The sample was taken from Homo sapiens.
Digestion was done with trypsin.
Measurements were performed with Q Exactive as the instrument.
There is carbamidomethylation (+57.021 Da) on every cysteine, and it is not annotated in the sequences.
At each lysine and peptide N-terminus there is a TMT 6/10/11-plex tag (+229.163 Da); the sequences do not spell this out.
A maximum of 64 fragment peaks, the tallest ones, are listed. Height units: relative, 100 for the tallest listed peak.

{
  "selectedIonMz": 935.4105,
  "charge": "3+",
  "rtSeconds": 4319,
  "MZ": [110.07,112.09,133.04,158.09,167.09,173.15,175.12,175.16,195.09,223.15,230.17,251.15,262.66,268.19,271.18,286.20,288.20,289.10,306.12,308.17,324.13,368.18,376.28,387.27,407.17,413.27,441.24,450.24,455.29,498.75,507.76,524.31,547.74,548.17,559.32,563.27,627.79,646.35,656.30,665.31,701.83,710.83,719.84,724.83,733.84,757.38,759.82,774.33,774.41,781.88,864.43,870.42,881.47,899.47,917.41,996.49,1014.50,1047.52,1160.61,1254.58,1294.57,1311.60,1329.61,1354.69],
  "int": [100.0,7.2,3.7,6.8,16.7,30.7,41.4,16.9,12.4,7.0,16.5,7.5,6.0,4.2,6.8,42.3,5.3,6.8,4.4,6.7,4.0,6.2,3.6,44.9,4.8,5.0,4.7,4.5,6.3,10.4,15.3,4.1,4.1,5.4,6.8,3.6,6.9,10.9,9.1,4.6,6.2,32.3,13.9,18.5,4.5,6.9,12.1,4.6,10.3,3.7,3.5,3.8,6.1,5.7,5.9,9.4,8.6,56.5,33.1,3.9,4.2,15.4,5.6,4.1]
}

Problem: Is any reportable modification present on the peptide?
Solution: Yes, this peptide carries phosphorylation on S1 and phosphorylation on S3.

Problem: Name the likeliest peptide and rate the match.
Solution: S[Phospho]RS[Phospho]IEDDEEGHLICQSGDVLR (98%)

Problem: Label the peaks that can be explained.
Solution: 110.07 (imm(H)), 112.09 (imm(R-17)), 133.04 (imm(C(cam))), 158.09 (y1-17), 167.09 (int GH-28), 175.12 (y1), 195.09 (int GH), 223.15 (int HL-28), 230.17 (intact tag), 251.15 (int HL), 271.18 (y2-17), 288.20 (y2), 289.10 (int CQ), 306.12 (int EGH-18), 308.17 (int GHL), 324.13 (int EGH), 387.27 (y3), 455.29 (b2-98), 547.74 (b7-98(2+)), 559.32 (y5), 646.35 (y6), 757.38 (y7-17), 774.41 (y7), 917.41 (y8-17), 1047.52 (y9), 1160.61 (y10), 1354.69 (y12)

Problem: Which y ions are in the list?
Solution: y1, y2, y3, y5, y6, y7, y9, y10 and y12.